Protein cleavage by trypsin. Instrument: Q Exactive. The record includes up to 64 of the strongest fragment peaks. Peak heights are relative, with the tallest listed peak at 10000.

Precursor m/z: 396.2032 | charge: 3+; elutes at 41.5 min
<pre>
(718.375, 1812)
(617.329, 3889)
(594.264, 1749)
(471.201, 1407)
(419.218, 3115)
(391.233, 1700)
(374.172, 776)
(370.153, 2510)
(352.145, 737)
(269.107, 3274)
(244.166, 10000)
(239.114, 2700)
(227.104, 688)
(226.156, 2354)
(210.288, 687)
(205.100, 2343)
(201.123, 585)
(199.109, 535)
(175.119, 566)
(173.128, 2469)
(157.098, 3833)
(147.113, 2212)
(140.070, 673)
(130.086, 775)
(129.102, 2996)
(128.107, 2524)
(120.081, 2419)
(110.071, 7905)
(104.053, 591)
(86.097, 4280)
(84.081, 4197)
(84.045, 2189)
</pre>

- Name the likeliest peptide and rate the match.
  1) VTMHTPEFPK	confident, 99%

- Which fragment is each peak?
  imm E-H2O 84.05
imm K-NH3 84.08
imm M 104.05
imm H 110.07
imm F 120.08
y1-H2O 129.10
y1-NH3 130.09
y1 147.11
a2 173.13
internal TP 199.11
b2 201.12
y2-H2O 226.16
internal PE 227.10
internal HT 239.11
y2 244.17
internal MH 269.11
internal TMH-H2O 352.15
internal TMH 370.15
internal PEF 374.17
y3 391.23
y7-H2O++ 419.22
internal TMHT 471.20
y5 617.33
y6 718.38

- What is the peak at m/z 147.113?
  The annotation at m/z 147.113 is y1, which stands for the last residue (K), charge 1+.

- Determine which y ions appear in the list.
  y1, y2, y3, y5 and y6.

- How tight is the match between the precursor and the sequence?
  The calculated m/z equals 396.2024; accordingly, the error equals +2.1 ppm.